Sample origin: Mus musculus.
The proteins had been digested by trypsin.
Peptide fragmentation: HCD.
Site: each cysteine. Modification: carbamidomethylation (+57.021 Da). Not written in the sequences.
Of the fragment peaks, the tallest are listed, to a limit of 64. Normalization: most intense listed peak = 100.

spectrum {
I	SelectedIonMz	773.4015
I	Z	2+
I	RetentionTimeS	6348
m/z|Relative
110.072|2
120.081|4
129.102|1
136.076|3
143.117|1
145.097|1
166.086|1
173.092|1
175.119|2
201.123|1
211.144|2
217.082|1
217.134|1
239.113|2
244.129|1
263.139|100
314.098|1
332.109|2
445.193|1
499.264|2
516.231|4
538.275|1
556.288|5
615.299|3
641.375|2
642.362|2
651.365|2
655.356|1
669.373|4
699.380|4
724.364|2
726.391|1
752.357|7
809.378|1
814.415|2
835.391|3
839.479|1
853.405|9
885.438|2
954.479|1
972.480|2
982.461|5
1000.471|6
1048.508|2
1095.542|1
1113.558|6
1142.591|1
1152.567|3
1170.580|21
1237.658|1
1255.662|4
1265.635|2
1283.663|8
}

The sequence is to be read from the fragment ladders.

A precursor at m/z 773.4015 with charge 2+ means a neutral mass of 1544.788 Da.

b series (read from the N-terminus; start 1.007, a proton):
b2 217.082: +216.075 = a gap, perhaps D + T, or E + S
b3 332.109: +115.027 = D
b4 445.193: +113.084 = L/I
b5 516.231: +71.038 = A
b6 615.299: +99.068 = V
b7 752.357: +137.058 = H
b8 853.405: +101.048 = T
b9 1000.471: +147.066 = F
b10 1113.558: +113.087 = L/I
b11 1170.580: +57.022 = G
b12 1283.663: +113.083 = L/I
Whole peptide (MH+, less water) minus the last b ion: 244.12 = a gap, perhaps F + P, or L/I + M

What the steps support is <216.075>DLAVHTFLGL<244.12>; they leave the rest open. Read L as L or I.

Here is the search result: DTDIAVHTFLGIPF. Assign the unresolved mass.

- DT: calculated 216.075, observed 216.075
- PF: calculated 244.121, observed 244.12
Calculated mass 1544.787 Da; observed 1544.788 Da.

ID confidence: 0.99
Ion assignments: immonium H = 110.07, immonium F = 120.08, y1+ = 166.09, int. IP = 211.14, b2+ = 217.08, int. HT = 239.11, y2+ = 263.14, b3-H2O+ = 314.10, b3+ = 332.11, b4+ = 445.19, int. HTFL = 499.26, b5+ = 516.23, b6+ = 615.30, a7+ = 724.36, b7+ = 752.36, b8-H2O+ = 835.39, b8+ = 853.41, a9+ = 972.48, b9-H2O+ = 982.46, b9+ = 1000.47, b10-H2O+ = 1095.54, b10+ = 1113.56, a11+ = 1142.59, b11-H2O+ = 1152.57, b11+ = 1170.58, a12+ = 1255.66, b12+ = 1283.66